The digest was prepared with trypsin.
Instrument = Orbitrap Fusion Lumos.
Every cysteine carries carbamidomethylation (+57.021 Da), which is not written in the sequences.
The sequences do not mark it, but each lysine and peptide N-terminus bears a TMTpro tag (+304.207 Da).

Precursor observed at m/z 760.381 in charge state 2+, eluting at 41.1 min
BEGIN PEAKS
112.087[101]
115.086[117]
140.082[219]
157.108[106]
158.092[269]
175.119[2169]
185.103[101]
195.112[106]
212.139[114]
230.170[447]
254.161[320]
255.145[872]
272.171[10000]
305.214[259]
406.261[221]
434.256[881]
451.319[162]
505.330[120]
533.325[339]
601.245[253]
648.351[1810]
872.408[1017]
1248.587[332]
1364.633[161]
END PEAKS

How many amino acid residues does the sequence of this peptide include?
The peptide has 11 residues.

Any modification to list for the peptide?
No reportable modification.

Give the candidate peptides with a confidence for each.
EVDPSTEADPR
Assignment confidence: firm
Other candidates: none

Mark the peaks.
112.087 → imm R-NH3
157.108 → y1-H2O
158.092 → y1-NH3
175.119 → y1
254.161 → y2-H2O
255.145 → y2-NH3
272.171 → y2
305.214 → intact tag
406.261 → a1
434.256 → b1
505.330 → a2
533.325 → b2
601.245 → internal PSTEAD
648.351 → b3
872.408 → y8
1248.587 → b9

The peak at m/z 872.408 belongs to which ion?
That's y8 at m/z 872.408, in other words the last 8 residues (PSTEADPR), charge 1+.

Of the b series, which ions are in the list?
b1, b2, b3 and b9.

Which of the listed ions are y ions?
y1, y2 and y8.

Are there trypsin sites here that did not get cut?
Count: 0.